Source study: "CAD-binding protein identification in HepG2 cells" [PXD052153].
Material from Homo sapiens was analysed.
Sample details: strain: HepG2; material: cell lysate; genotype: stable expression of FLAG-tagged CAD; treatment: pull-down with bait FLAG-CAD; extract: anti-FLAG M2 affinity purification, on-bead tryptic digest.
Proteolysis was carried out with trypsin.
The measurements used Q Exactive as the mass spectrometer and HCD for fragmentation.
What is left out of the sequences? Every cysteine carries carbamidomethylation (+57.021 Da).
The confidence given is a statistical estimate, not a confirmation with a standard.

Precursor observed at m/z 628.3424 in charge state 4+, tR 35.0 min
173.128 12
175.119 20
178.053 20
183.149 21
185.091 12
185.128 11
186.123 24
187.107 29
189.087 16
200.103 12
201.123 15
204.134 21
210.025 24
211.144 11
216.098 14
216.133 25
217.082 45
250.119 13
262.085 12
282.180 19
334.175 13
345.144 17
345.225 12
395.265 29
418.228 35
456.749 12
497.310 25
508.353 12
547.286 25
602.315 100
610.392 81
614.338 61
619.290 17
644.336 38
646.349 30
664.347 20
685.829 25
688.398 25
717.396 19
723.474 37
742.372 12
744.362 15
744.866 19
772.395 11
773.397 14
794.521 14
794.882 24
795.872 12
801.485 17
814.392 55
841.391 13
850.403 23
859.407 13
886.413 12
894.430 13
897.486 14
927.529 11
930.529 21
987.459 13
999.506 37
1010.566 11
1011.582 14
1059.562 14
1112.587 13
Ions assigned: y6 602.315, b6 610.392, y8 814.392, y10 999.506, b7 723.474, y4 418.228, int PLAL 395.265, b5 497.310, b2 216.133, y15²⁺ 794.882, y16-NH3²⁺ 850.403, y13²⁺ 664.347, int PLA 282.180, y14²⁺+i 744.866, y14²⁺ 744.362, b8 794.521, b17²⁺ 897.486, y17²⁺ 894.430, y11 1112.587
Putative peptide: KSPLALLAQTCSQIGKPDPSPSSK
Chance of being right: 99%
Mods: only the fixed ones | Calculated mass: 2509.3210 Da | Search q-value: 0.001 | Source protein: Zinc finger protein 503 (ZNF503, Q96F45) | Species: Homo sapiens | Precursor neutral mass: 2509.340 Da